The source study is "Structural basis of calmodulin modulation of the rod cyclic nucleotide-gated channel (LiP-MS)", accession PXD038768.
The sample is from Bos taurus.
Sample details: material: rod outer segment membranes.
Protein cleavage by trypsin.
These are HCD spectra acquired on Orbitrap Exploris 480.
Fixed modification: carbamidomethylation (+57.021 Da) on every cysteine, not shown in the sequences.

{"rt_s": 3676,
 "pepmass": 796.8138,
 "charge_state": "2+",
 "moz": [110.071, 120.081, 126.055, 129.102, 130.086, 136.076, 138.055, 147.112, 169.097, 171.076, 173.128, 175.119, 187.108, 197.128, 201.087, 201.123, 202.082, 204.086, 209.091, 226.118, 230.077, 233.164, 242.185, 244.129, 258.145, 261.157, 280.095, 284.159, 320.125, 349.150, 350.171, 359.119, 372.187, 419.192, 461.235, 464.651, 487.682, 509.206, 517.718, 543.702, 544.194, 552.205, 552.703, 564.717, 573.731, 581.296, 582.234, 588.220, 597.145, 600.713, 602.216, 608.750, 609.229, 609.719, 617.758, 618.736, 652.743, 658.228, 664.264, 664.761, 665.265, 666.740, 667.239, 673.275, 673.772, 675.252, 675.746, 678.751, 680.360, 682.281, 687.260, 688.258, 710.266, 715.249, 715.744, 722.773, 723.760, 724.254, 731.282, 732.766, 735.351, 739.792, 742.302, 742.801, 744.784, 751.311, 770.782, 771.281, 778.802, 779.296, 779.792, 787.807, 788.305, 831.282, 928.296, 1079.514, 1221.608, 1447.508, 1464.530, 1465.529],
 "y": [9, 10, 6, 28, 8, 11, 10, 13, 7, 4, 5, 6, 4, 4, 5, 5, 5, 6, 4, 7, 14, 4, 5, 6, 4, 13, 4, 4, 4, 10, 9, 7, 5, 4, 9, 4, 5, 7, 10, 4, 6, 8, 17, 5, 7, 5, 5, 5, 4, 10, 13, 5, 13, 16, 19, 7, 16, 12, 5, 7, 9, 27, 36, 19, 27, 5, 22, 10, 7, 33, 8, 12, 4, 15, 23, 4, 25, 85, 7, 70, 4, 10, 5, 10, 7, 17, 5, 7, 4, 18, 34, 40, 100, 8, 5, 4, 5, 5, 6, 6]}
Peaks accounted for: y1 +K (147.112) | y2 +N (261.157) | y4 +AE (461.235) | y9^2 (582.234) | y10^2 +A (617.758) | y11^2 +E (682.281) | y12^2 +D (739.792) | b2 +ND (230.077) | b3 +E (359.119) | b5 +AE(ca) (597.145) | y1-H2O (129.102) | y1-NH3 (130.086) | y2-NH3 (244.129) | y3-H2O (372.187) | y9-NH3^2 (573.731) | y10-H2O^2 (608.750) | y11-H2O^2 (673.275) | y12-NH3^2 (731.282) | a2 (202.082) | prec-H2O^2 (787.807) | prec-NH3^2 (788.305) | Y immonium (136.076) | y11-H2O^2 13C (673.772)
Call: NDEAEYVCIAENK and a calcium ion in place of two protons (+37.947 Da), position not fixed by the fragments, high
From protein: Neural cell adhesion molecule 1 (NCAM1, P31836)
Species: Bos taurus
Neutral mass: 1591.613 Da